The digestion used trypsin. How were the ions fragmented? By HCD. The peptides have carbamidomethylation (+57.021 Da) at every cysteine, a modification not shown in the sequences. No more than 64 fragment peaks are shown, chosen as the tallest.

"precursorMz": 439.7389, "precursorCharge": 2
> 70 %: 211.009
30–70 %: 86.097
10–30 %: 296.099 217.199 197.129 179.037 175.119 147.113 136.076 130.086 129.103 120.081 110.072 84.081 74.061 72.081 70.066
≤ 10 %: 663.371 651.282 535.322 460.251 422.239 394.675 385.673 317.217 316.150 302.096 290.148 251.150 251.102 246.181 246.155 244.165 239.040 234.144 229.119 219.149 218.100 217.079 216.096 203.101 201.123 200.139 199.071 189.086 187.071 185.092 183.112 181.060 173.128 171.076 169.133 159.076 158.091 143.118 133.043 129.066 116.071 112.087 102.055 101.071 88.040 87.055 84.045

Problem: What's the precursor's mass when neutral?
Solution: M = (m/z − 1.00728) × 2 = 877.463 Da.

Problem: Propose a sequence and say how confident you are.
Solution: TNQAFAVK [0.99]

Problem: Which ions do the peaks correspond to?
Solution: 129.103 is y1-H2O | 147.113 is y1 | 84.081 is K-NH3 immonium | 120.081 is F immonium | 74.061 is a1 | 72.081 is V immonium | 130.086 is y1-NH3 | 84.045 is Q-NH3 immonium | 216.096 is b2 | 101.071 is Q immonium | 87.055 is N immonium | 317.217 is y3 | 663.371 is y6 | 199.071 is b2-NH3 | 246.181 is y2 | 535.322 is y5

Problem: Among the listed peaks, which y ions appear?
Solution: y1, y2, y3, y5 and y6.

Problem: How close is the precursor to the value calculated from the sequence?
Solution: The theoretical value, m/z 439.7402, yields a relative error of -2.9 ppm.

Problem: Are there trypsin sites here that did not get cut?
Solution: None.

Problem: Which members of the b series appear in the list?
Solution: b2.